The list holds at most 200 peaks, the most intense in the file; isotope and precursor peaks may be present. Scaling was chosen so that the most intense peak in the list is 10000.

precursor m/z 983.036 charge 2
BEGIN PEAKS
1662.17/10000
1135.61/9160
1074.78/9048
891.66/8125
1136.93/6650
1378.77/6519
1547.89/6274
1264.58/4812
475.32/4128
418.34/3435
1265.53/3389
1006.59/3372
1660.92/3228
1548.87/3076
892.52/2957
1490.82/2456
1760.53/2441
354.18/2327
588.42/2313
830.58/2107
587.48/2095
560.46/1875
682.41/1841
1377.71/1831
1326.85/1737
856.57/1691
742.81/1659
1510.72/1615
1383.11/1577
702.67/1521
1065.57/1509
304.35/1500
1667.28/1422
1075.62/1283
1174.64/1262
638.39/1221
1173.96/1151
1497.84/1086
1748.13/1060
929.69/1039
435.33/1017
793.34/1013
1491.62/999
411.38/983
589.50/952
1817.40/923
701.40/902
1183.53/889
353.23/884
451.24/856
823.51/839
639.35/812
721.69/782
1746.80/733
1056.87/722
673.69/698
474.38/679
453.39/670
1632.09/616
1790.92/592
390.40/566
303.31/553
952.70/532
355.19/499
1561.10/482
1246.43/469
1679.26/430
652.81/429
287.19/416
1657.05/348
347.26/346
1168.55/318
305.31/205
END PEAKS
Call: [iTRAQ8plex]-LGLIEEDVASSC[Carbamidomethyl]VLR
Confidence in the match: firm, 98%
Calculated mass: 1964.0555 Da
Matched intensity: 50%
Bonds covered: 8 of 14
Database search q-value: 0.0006
Precursor neutral mass: 1964.057 Da
Labelled peaks: 1135.61 = y10, 1074.78 = b7, 891.66 = y8, 1547.89 = y14, 1264.58 = y11, 475.32 = b2, 418.34 = b1, 1265.53 = y11 M+1, 1006.59 = y9, 1548.87 = y14 M+1, 892.52 = y8 M+1, 1490.82 = y13, 588.42 = b3, 830.58 = b5, 560.46 = a3, 1377.71 = y12, 1075.62 = b7 M+1, 589.50 = b3 M+1, 701.40 = b4, 673.69 = a4, 1790.92 = b14, 390.40 = a1

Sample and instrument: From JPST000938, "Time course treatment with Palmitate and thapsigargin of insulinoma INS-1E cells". Species sampled: Rattus rattus. Experimental condition: material: INS-1E insulinoma cells; strain: INS-1E. Digested with trypsin. Acquisition details: instrument LTQ Orbitrap Velos, fragmentation CID. Fragment tolerance: 0.5 m/z.